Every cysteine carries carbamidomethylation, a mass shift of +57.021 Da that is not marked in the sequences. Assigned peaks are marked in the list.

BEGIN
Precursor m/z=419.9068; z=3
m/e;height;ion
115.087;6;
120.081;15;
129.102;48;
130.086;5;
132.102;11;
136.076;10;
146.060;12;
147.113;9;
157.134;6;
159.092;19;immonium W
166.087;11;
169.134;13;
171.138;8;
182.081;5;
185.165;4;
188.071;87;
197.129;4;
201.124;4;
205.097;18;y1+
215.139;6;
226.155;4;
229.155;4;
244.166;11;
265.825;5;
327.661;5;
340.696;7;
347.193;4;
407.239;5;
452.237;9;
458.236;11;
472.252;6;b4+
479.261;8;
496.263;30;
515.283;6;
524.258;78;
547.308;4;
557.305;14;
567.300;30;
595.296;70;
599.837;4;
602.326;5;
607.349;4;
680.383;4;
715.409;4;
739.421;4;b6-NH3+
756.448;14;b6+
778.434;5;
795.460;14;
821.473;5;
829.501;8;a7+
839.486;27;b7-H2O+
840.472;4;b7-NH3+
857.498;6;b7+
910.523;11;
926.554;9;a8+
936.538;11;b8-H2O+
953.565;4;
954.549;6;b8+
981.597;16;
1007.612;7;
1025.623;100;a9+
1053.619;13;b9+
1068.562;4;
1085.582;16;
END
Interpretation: SRVERKTPVW
Conf.: high
PTMs: none | Elemental formula: C56H92N18O15 | Theoretical neutral mass: 1256.6990 Da | Explained intensity: 27% | Bonds covered: 5 of 9 | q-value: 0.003 | Protein match: Gut esterase 1 (ges-1, Q04457) | Protein's organism: Caenorhabditis elegans | Precursor neutral mass: 1256.699 Da | Peptide ends: one end was not made by the enzyme

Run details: Sample: Caenorhabditis elegans. The protein sample was treated with chymotrypsin for digestion.